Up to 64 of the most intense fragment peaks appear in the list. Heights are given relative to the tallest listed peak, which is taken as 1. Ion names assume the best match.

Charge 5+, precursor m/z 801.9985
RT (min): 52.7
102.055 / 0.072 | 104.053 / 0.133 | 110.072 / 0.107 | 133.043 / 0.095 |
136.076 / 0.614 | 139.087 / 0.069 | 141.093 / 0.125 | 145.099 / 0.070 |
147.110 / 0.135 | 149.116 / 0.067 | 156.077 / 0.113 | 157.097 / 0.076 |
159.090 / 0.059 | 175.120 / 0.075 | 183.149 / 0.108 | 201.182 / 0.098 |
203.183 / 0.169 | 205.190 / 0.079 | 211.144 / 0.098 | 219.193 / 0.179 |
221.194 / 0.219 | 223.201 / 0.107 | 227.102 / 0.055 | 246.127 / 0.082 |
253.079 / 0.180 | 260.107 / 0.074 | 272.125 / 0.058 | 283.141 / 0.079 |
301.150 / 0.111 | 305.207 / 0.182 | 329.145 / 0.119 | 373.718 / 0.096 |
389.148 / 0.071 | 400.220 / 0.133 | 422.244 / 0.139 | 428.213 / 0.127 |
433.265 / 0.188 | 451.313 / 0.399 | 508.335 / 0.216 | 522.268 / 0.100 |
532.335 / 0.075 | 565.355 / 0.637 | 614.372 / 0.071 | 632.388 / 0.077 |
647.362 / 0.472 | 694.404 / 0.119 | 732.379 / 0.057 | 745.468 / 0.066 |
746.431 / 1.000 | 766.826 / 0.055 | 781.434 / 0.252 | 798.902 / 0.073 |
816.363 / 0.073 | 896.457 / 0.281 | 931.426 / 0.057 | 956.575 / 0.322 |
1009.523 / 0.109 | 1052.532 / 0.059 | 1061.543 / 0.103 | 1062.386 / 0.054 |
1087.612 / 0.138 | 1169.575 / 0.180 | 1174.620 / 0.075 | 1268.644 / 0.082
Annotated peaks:
102.055  immonium E
104.053  immonium M
133.043  immonium C(cam)
136.076  immonium Y
157.097  internal-VG
183.149  internal-PI-CO
211.144  internal-PI
260.107  internal-VC(+57.02)
389.148  internal-C(+57.02)ID
433.265  b1
451.313  y1
508.335  y2
532.335  b2
565.355  y3
647.362  b3
694.404  y4
746.431  b4
781.434  y5
896.457  y6
956.575  b6
1009.523  y7
1087.612  b7
1169.575  y8
1268.644  y9
Proposed peptides: {"(+304.21)-QVDVPIMTNDDC(+57.02)DAVYGIVGNGVVC(+57.02)IDSEGGK(+304.21) picked at isotope +1": "60%", "(+304.21)-QVDVPIMTNDDC(+57.02)DAVYGIVGN(+0.98)GVVC(+57.02)IDSEGGK(+304.21)": "25%", "something unlisted": "15%"}
Taxon: Penaeus vannamei; Measured neutral mass: 4004.956 Da (M+1 peak)

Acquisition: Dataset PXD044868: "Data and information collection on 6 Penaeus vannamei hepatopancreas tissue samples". The analysed material came from Penaeus vannamei. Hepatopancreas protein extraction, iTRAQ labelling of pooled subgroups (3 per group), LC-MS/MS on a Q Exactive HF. Conditions of this sample: material: hepatopancreas; treatment: white spot syndrome virus infection; time: 12 h post infection. Digested with trypsin. Tandem mass spectra were obtained on Q Exactive HF.